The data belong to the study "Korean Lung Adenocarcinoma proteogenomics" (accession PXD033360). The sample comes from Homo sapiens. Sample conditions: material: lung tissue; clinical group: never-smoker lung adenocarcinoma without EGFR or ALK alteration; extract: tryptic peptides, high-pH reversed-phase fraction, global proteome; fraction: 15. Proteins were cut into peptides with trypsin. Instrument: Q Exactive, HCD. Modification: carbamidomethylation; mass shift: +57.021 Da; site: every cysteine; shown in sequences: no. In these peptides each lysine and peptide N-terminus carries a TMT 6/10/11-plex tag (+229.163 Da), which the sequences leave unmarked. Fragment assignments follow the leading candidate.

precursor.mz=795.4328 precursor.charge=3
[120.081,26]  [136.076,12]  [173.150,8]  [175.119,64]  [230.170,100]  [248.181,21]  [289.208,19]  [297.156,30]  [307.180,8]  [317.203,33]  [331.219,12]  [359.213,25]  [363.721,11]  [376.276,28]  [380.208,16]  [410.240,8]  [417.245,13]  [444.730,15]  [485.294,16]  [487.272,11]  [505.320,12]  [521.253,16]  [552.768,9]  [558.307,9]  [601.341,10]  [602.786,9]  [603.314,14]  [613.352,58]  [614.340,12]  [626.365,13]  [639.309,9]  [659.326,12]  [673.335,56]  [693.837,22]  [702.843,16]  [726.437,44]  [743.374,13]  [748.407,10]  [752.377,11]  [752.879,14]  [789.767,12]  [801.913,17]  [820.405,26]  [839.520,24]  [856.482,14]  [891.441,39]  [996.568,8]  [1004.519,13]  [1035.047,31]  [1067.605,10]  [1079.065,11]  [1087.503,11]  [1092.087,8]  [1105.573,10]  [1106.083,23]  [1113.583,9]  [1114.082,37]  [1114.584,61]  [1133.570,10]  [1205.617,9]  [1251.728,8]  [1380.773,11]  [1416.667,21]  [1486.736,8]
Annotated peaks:
y1 175.119
y5 639.309
y6 996.568
y7 1067.605
y9 1251.728
y9^2 626.365
y10 1380.773
y13^2 856.482
b1 359.213
b2 487.272
b3 558.307
b4 673.335
b5 820.405
b6 891.441
b7 1004.519
b8 1133.570
a1 331.219
a8 1105.573
immonium F 120.081
immonium Y 136.076
intact tag 230.170
Putative peptide: EQADFALEALAKATYER, 50%; else EQADFAIEALAKATYER, 50%
Leucine and isoleucine cannot be told apart here.